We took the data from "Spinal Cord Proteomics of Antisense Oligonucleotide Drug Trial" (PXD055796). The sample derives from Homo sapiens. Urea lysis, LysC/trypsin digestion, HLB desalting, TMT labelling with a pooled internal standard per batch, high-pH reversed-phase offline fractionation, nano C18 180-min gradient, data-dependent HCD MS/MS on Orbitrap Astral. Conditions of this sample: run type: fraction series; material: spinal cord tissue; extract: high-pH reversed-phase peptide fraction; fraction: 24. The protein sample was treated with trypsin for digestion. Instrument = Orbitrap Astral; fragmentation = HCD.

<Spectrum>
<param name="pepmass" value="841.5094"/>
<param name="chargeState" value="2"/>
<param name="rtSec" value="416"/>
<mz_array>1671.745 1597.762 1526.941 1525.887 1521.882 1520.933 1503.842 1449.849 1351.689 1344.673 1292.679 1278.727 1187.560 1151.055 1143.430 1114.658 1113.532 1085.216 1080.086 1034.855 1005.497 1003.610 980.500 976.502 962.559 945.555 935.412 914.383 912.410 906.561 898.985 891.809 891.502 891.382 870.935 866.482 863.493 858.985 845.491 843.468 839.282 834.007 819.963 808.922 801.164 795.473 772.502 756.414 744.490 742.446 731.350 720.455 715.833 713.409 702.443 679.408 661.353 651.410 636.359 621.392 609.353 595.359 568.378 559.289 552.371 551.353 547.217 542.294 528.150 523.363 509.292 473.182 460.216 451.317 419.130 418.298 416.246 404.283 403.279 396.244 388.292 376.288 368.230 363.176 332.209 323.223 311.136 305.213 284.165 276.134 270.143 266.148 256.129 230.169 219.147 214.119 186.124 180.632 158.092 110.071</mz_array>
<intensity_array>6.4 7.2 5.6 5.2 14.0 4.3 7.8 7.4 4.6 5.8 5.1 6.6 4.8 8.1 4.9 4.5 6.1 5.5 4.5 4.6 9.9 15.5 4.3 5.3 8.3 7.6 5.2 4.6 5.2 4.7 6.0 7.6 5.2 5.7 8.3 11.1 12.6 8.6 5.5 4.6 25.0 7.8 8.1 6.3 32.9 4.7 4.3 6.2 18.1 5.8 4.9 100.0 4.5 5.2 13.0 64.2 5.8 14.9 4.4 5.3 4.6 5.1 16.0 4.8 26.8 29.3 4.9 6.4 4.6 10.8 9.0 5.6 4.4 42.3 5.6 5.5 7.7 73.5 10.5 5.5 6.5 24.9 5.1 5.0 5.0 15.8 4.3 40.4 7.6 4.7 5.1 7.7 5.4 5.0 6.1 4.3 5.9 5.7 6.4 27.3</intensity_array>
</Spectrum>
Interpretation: (tmtpro)-VFQPSVPATK(tmtpro) (99%)
Elemental formula: C66[13C]14H130N14[15N]4O20
Monoisotopic mass: 1681.0060 Da
Precursor error: -1.0 ppm
Backbone bonds with an ion: 8 of 9
Source protein: RalBP1-associated Eps domain-containing protein 2 (REPS2, Q8NFH8)
Measured neutral mass: 1681.004 Da
Residues whose order the peaks leave open: P7-A8
What each peak is: 451.32 (y1+), 552.37 (y2+), 720.46 (y4+), 906.56 (y6+), 1003.61 (y7+), 1278.73 (y9+), 404.28 (b1+), 551.35 (b2+), 679.41 (b3+), 863.49 (b5+), 962.56 (b6+), 702.44 (y4-H2O+), 845.49 (b5-H2O+), 376.29 (a1+), 523.36 (a2+), 651.41 (a3+), 270.14 (int PAT), 276.13 (int FQ), 460.22 (int FQPS), 305.21 (tag ion)